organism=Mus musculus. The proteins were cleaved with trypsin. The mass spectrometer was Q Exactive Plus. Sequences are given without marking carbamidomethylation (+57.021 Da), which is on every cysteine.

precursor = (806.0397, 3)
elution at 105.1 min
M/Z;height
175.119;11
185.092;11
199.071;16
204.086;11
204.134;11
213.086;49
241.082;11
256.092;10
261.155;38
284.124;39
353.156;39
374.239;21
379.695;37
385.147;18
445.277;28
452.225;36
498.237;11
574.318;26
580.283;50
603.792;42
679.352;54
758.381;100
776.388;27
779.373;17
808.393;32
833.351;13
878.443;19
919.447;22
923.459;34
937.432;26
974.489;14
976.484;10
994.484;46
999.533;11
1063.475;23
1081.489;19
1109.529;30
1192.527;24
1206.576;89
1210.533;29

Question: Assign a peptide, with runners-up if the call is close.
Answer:
1) SQHVQVEEGSEPDAFW[Oxidation]EALGGK (prob. 0.90)

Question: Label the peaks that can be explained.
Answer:
int. PD-CO 185.092
b2-NH3 199.071
y2 204.134
int. PD 213.086
y3 261.155
int. PDA 284.124
b3 353.156
y4 374.239
y7-H2O(2+) 379.695
y5 445.277
b4 452.225
y6 574.318
b5 580.283
y11(2+) 603.792
b6 679.352
y7-H2O 758.381
y7 776.388
b7 808.393
y8 923.459
b8 937.432
y9-H2O 976.484
b10-H2O 1063.475
b10 1081.489
y10 1109.529
b11-H2O 1192.527
y11 1206.576
b11 1210.533

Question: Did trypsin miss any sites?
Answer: No missed cleavages.

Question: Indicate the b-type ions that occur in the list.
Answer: b3, b4, b5, b6, b7, b8, b10 and b11.